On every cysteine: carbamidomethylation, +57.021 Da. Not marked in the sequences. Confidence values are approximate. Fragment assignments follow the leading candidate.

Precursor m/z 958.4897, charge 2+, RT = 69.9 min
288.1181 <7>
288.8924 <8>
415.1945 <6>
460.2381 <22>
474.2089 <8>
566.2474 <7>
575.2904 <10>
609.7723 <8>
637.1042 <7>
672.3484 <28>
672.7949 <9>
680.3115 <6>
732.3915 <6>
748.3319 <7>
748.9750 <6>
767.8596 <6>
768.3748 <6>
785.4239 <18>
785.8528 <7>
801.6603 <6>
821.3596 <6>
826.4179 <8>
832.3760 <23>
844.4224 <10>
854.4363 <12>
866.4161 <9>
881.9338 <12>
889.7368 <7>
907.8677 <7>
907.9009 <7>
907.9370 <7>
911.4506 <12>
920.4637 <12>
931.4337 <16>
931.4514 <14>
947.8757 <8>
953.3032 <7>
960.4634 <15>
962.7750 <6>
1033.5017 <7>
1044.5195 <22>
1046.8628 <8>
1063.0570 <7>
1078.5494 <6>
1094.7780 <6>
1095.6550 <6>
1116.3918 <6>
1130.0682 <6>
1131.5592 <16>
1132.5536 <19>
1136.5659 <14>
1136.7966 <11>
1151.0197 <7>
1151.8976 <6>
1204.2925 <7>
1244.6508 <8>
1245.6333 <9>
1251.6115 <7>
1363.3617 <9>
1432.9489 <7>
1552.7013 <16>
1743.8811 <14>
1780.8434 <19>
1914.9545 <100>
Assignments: y(4) (460.2381), y(7) +EEN (832.3760), y(8) +V (931.4337), y(9) +I (1044.5195), y(10) +S (1131.5592), y(11) +I (1244.6508), y(15)²⁺ (866.4161), b(6) (672.3484), b(7) +I (785.4239), b(8)-H2O (854.4363), y(10) isotope (1132.5536)
Sequence: AIVDCIISIVEENPESK
ID confidence: very likely
Chemical formula: C82H138N20O30S
Monoisotopic mass: 1914.9608 Da
Precursor mass error: +2.1 ppm
Backbone bonds with an ion: 7 of 16
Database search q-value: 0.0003
Species: Homo sapiens
Measured neutral mass: 1914.965 Da
Order not shown by the fragments: A1-I2, V3-I6, E11-N13, P14-K17

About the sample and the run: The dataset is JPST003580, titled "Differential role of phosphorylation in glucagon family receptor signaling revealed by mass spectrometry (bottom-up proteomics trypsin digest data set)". Source organism: Homo sapiens. Experimental condition: strain: FreeStyle 293-F; material: cells; treatment: biotinylated GCGR agonist; dose: 1 µM; time: 10 min. Peptides were generated by digestion with trypsin.